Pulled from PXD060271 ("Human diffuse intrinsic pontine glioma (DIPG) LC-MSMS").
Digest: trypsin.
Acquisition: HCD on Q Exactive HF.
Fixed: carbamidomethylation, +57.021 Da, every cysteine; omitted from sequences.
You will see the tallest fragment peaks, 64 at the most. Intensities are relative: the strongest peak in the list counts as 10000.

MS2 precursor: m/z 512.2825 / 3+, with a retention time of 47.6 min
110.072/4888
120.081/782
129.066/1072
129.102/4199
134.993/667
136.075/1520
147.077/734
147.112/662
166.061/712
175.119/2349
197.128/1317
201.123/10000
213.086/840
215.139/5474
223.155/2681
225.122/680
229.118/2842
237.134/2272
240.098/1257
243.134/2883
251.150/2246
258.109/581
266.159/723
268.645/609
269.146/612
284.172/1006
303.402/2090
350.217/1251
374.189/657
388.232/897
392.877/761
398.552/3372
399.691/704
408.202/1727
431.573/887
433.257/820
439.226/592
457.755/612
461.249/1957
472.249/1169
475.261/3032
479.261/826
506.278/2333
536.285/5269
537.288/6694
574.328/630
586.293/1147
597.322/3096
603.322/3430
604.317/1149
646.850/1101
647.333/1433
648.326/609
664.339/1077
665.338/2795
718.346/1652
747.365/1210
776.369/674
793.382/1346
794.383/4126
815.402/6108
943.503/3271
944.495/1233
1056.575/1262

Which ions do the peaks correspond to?
ion	m/z
y1 +R	175.119
y3 +NV	388.232
y4 +S	475.261
y5 +Q	603.322
y6 +D	718.346
y7 +P	815.402
y7++	408.202
y8 +K	943.503
y8++	472.249
y9 +I	1056.575
y10++ +H	597.322
y10+++	398.552
y11++ +V	646.850
y11+++	431.573
b2 +EL	243.134
b4 +VH	479.261
y5-NH3	586.293
y7-NH3++	399.691
b2-H2O	225.122
b4-H2O	461.249
b5-H2O	574.328
b8-H2O++	457.755
a2	215.139
prec-H2O+++	506.278
internal PD	213.086
internal HI-CO	223.155
internal VH	237.134
internal HI	251.150
internal LVH	350.217
imm(H)	110.072

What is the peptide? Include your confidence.
  ELVHIKPDQSNVR, 0.99